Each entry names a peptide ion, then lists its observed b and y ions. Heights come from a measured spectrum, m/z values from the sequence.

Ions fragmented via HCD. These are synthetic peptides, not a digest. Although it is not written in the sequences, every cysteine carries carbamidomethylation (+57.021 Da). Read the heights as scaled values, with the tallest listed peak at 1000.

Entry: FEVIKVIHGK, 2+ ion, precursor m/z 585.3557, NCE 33
147.11:220 y1
204.13:260 y2
277.12:1000 b2
341.19:380 y3
376.19:310 b3
397.77:50 y7^2
447.30:190 y8^2
454.28:180 y4
489.27:50 b4
511.82:110 y9^2
553.35:270 y5
681.44:540 y6
716.43:80 b6
794.52:410 y7
829.52:70 b7
893.59:340 y8
966.58:70 b8
1022.64:60 y9

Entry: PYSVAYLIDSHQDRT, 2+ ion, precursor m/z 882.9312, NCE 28
261.12:435 b2
276.17:174 y2
348.16:565 b3
391.19:87 y3
447.22:217 b4
518.26:391 b5
519.25:217 y4
624.30:87 y10^2
656.31:217 y5
659.82:87 y11^2
681.32:348 b6
709.36:87 y12^2
743.34:565 y6
752.87:391 y13^2
794.41:217 b7
823.40:130 b14^2
834.40:130 y14^2
858.37:739 y7
907.49:87 b8
971.45:783 y8
1022.52:87 b9
1084.54:870 y9
1247.60:1000 y10
1318.64:826 y11
1417.71:174 y12
1489.70:43 b13
1504.74:261 y13

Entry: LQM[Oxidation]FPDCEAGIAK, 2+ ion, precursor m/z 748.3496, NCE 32
147.11:70 y1
218.15:150 y2
242.15:530 b2
331.23:20 y3
388.26:120 y4
389.19:290 b3
459.29:120 y5
480.73:150 y9^2
536.25:30 b4
554.26:40 y10^2
588.34:50 y6
748.37:220 y7
863.39:100 y8
960.45:1000 y9
1037.41:20 b8
1107.51:330 y10
1254.55:200 y11

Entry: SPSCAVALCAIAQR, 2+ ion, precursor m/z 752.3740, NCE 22
175.12:110 y1
185.09:60 b2
272.12:40 b3
303.18:120 y2
374.21:450 y3
432.15:130 b4
487.30:130 y4
503.19:270 b5
558.34:170 y5
602.26:590 b6
616.82:40 y11^2
660.33:120 y12^2
673.30:300 b7
708.86:130 y13^2
718.37:640 y6
786.38:350 b8
831.45:520 y7
902.49:1000 y8
946.41:110 b9
1001.56:410 y9
1017.45:90 b10
1072.59:240 y10
1130.53:240 b11
1201.57:60 b12
1232.62:70 y11
1319.66:80 y12
1329.63:50 b13

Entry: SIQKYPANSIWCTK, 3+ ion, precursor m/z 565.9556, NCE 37
147.11:130 y1
201.12:320 b2
248.16:290 y2
329.18:140 b3
359.20:20 b6^2
408.19:590 y3
457.28:70 b4
538.76:70 y9^2
594.27:1000 y4
620.34:310 b5
684.34:30 y11^2
707.35:160 y5
788.43:50 b7
794.39:160 y6
902.47:20 b8
908.43:130 y7
979.47:70 y8
989.51:20 b9
1076.52:270 y9
1239.58:70 y10

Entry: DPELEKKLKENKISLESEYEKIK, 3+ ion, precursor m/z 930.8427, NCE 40
147.11:280 y1
213.09:470 b2
260.20:220 y2
342.13:1000 b3
388.29:220 y3
455.21:180 b4
517.33:120 y4
584.26:90 b5
680.40:90 y5
712.35:40 b6
840.45:60 b7
896.47:100 y7
953.53:40 b8
1025.52:70 y8
1138.60:60 y9
1225.63:150 y10
1338.72:40 y11

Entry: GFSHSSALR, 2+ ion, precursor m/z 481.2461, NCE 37
175.12:250 y1
205.10:140 b2
288.20:20 y2
292.13:20 b3
335.69:280 y6^2
359.24:40 y3
379.20:110 y7^2
429.19:10 b4
446.27:260 y4
452.74:20 y8^2
533.30:1000 y5
670.36:230 y6
674.29:20 b7
757.40:280 y7

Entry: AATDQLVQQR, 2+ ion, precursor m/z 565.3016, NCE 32
143.08:260 b2
175.12:200 y1
244.13:120 b3
303.18:250 y2
359.16:50 b4
386.23:20 y6^2
431.24:700 y3
443.74:10 y7^2
487.21:50 b5
530.30:1000 y4
600.30:60 b6
643.39:790 y5
699.37:10 b7
771.45:510 y6
886.47:530 y7
987.52:350 y8
1058.56:20 y9

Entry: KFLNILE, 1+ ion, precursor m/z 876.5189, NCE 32
261.14:170 y2
276.17:130 b2
374.23:40 y3
389.25:530 b3
503.30:270 b4
601.36:80 y5
616.38:1000 b5
729.47:520 b6

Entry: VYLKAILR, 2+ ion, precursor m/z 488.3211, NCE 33
175.12:310 y1
263.14:530 b2
288.20:70 y2
300.71:150 y5^2
357.26:210 y6^2
376.22:20 b3
401.29:100 y3
438.79:500 y7^2
472.32:730 y4
600.42:870 y5
713.50:1000 y6
876.57:200 y7

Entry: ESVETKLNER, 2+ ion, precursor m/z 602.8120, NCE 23
494.77:667 y8^2
531.29:333 y4
538.29:667 y9^2
659.38:333 y5
760.43:1000 y6
889.47:667 y7

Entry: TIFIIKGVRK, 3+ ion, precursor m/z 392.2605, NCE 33
147.11:170 y1
215.14:150 b2
230.16:20 y4^2
294.20:120 y5^2
303.21:40 y2
350.75:240 y6^2
362.21:40 b3
402.28:30 y3
407.29:160 y7^2
459.30:1000 y4
480.82:420 y8^2
537.36:40 y9^2
587.40:870 y5
700.48:930 y6
813.57:120 y7
960.64:20 y8

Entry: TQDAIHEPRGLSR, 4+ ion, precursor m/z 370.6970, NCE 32
175.12:180 y1
230.11:20 b2
262.15:40 y2
294.68:20 y5^2
317.84:240 y8^3
343.21:1000 y6^2
345.14:30 b3
355.54:30 y9^3
379.22:10 y10^3
407.73:190 y7^2
417.56:20 y11^3
432.26:90 y4
476.26:690 y8^2
532.80:150 y9^2
568.32:110 y10^2
625.83:50 y11^2
685.41:30 y6

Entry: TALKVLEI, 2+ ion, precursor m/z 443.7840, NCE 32
132.10:1000 y1
173.09:960 b2
261.14:160 y2
286.18:130 b3
374.23:90 y3
513.34:250 b5
601.39:430 y5
626.42:220 b6
714.48:490 y6
755.47:180 b7